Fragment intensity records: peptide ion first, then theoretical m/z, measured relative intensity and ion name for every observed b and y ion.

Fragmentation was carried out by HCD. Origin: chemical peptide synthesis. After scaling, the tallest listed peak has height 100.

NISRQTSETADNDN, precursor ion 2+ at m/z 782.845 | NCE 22
{228.134, 14} <b2>,{248.088, 24} <y2>,{362.131, 19} <y3>,{477.158, 76} <y4>,{548.195, 52} <y5>,{599.326, 17} <b5>
{649.242, 52} <y6>,{659.305, 22} <b12^2>,{700.374, 30} <b6>,{716.819, 56} <b13^2>,{787.406, 21} <b7>,{865.317, 18} <y8>
{916.448, 74} <b8>,{1017.496, 46} <b9>,{1088.533, 100} <b10>,{1317.603, 26} <b12>,{1337.556, 27} <y12>

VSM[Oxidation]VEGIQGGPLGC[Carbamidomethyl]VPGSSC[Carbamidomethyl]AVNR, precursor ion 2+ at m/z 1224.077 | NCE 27
{175.119, 6} <y1>,{289.162, 11} <y2>,{334.143, 9} <b3>,{388.230, 3} <y3>,{433.212, 5} <b4>,{459.267, 3} <y4>
{562.254, 6} <b5>,{619.276, 11} <b6>,{706.330, 6} <y6>,{732.360, 14} <b7>,{737.350, 1} <y14^2>,{793.362, 3} <y7>
{794.372, 1} <y16^2>,{850.384, 5} <y8>,{858.401, 2} <y17^2>,{860.418, 8} <b8>,{917.440, 5} <b9>,{943.454, 2} <y19^2>
{947.436, 100} <y9>,{974.461, 7} <b10>,{1007.975, 2} <y20^2>,{1046.505, 14} <y10>,{1057.510, 1} <y21^2>,{1184.598, 4} <b12>
{1206.535, 7} <y11>,{1241.620, 2} <b13>,{1263.557, 21} <y12>,{1376.641, 1} <y13>,{1401.650, 4} <b14>,{1473.694, 15} <y14>
{1500.719, 7} <b15>,{1530.715, 8} <y15>,{1587.737, 21} <y16>,{1715.795, 12} <y17>,{1885.901, 3} <y19>

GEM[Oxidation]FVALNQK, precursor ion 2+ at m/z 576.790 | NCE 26
{147.113, 21} <y1>,{187.071, 25} <b2>,{275.171, 9} <y2>,{334.107, 61} <b3>,{389.214, 34} <y3>,{481.175, 23} <b4>
{483.758, 49} <y8^2>,{502.298, 26} <y4>,{548.279, 8} <y9^2>,{573.336, 100} <y5>,{580.244, 16} <b5>,{672.404, 54} <y6>
{764.365, 7} <b7>,{819.472, 52} <y7>,{966.508, 11} <y8>

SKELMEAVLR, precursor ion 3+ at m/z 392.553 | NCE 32
{175.119, 100} <y1>,{194.139, 4} <y3^2>,{216.134, 17} <b2>,{229.634, 2} <b4^2>,{288.203, 67} <y2>,{294.179, 3} <y5^2>
{345.177, 18} <b3>,{387.271, 56} <y3>,{458.261, 35} <b4>,{458.309, 69} <y4>,{587.351, 55} <y5>,{589.301, 11} <b5>
{789.381, 3} <b7>

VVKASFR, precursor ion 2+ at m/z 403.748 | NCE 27
{175.119, 21} <y1>,{199.144, 15} <b2>,{304.679, 54} <y5^2>,{354.214, 23} <y6^2>,{409.219, 16} <y3>,{480.257, 58} <y4>
{608.352, 100} <y5>,{707.420, 10} <y6>

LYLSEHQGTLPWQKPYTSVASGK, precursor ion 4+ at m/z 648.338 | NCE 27
{147.113, 5} <y1>,{204.134, 3} <y2>,{277.155, 28} <b2>,{291.166, 3} <y3>,{362.203, 2} <y4>,{455.237, 3} <y9^2>
{483.589, 12} <y13^3>,{515.254, 3} <b9^2>,{519.285, 2} <y10^2>,{561.295, 2} <b14^3>,{648.000, 15} <b16^3>,{662.346, 7} <y18^3>
{676.354, 6} <y12^2>,{705.360, 3} <y19^3>,{724.880, 26} <y13^2>,{734.371, 22} <y20^3>,{772.066, 100} <y21^3>,{777.391, 3} <b13^2>
{796.406, 3} <b21^3>,{812.415, 4} <y8>,{826.420, 38} <y22^3>,{860.457, 8} <y16^2>,{909.468, 20} <y9>,{924.486, 5} <y17^2>
{1029.500, 5} <b9>,{1037.563, 3} <y10>

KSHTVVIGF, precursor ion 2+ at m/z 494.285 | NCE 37
{166.086, 100} <y1>,{216.134, 3} <b2>,{223.108, 63} <y2>,{227.624, 2} <b4^2>,{277.158, 10} <b5^2>,{326.692, 11} <b6^2>
{336.192, 4} <y3>,{353.193, 5} <b3>,{454.241, 6} <b4>,{553.309, 34} <b5>,{635.376, 10} <y6>,{652.378, 40} <b6>
{765.462, 8} <b7>,{822.483, 5} <b8>

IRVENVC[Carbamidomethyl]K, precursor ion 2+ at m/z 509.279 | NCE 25
{147.113, 31} <y1>,{307.143, 63} <y2>,{356.211, 7} <b6^2>,{406.212, 7} <y3>,{498.303, 21} <b4>,{612.346, 22} <b5>
{711.415, 100} <b6>,{748.366, 9} <y6>,{871.445, 67} <b7>

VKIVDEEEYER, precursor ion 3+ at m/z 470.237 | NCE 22
{175.119, 16} <y1>,{228.171, 18} <b2>,{234.116, 14} <y3^2>,{278.179, 7} <b5^2>,{298.637, 5} <y4^2>,{304.162, 28} <y2>
{341.255, 10} <b3>,{342.700, 11} <b6^2>,{363.159, 5} <y5^2>,{407.221, 15} <b7^2>,{427.680, 1} <y6^2>,{440.323, 19} <b4>
{467.225, 100} <y3>,{471.743, 11} <b8^2>,{485.193, 6} <y7^2>,{534.728, 2} <y8^2>,{555.350, 17} <b5>,{591.270, 6} <y9^2>
{596.267, 95} <y4>,{655.317, 25} <y10^2>,{684.393, 28} <b6>,{725.310, 30} <y5>,{813.435, 31} <b7>,{854.353, 4} <y6>
{942.478, 13} <b8>,{969.380, 7} <y7>,{1068.448, 1} <y8>

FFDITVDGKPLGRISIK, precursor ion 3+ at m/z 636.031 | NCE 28
{147.113, 25} <y1>,{295.144, 18} <b2>,{410.171, 24} <b3>,{442.290, 4} <y8^2>,{523.255, 3} <b4>,{534.848, 13} <y10^2>
{592.362, 8} <y11^2>,{617.329, 5} <b11^2>,{641.896, 15} <y12^2>,{692.420, 47} <y13^2>,{748.962, 25} <y14^2>,{806.475, 100} <y15^2>
{880.009, 21} <y16^2>,{883.572, 12} <y8>

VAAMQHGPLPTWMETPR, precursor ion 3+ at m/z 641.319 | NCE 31
{171.113, 100} <b2>,{175.119, 9} <y1>,{242.150, 31} <b3>,{272.172, 18} <y2>,{317.155, 4} <y5^2>,{348.168, 6} <b7^2>
{373.219, 30} <y3>,{396.695, 5} <b8^2>,{410.195, 2} <y6^2>,{453.237, 3} <b9^2>,{501.249, 3} <b5>,{502.262, 66} <y4>
{509.245, 37} <y8^2>,{552.287, 2} <b11^2>,{614.313, 4} <y10^2>,{633.302, 95} <y5>,{638.308, 15} <b6>,{695.329, 20} <b7>
{711.353, 29} <y12^2>,{775.368, 4} <b14^2>,{792.382, 6} <b8>,{819.382, 78} <y6>,{840.903, 14} <y14^2>,{876.421, 60} <y15^2>
{905.466, 78} <b9>,{911.940, 28} <y16^2>,{920.429, 50} <y7>,{1017.482, 70} <y8>,{1103.567, 8} <b11>,{1130.566, 3} <y9>
{1227.619, 20} <y10>,{1284.641, 33} <y11>,{1421.699, 6} <y12>

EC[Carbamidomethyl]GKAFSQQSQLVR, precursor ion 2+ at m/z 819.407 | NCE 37
{175.119, 33} <y1>,{515.330, 12} <y4>,{546.234, 15} <b5>,{602.362, 17} <y5>,{730.421, 16} <y6>,{858.479, 18} <y7>
{945.511, 68} <y8>,{1092.580, 78} <y9>,{1163.617, 100} <y10>,{1348.733, 16} <y12>

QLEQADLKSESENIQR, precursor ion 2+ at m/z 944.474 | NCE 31
{175.119, 11} <y1>,{242.150, 14} <b2>,{303.178, 11} <y2>,{371.193, 20} <b3>,{416.262, 5} <y3>,{499.251, 8} <b4>
{530.305, 16} <y4>,{570.288, 7} <b5>,{602.320, 12} <y10^2>,{659.347, 5} <y5>,{659.833, 4} <y11^2>,{685.315, 15} <b6>
{695.352, 7} <y12^2>,{746.379, 25} <y6>,{759.381, 22} <y13^2>,{798.399, 9} <b7>,{823.903, 48} <y14^2>,{875.422, 19} <y7>
{880.445, 19} <y15^2>,{962.454, 100} <y8>,{1013.526, 4} <b9>,{1090.549, 56} <y9>,{1142.569, 4} <b10>,{1203.633, 50} <y10>
{1318.660, 36} <y11>,{1389.697, 27} <y12>,{1517.755, 12} <y13>,{1646.798, 9} <y14>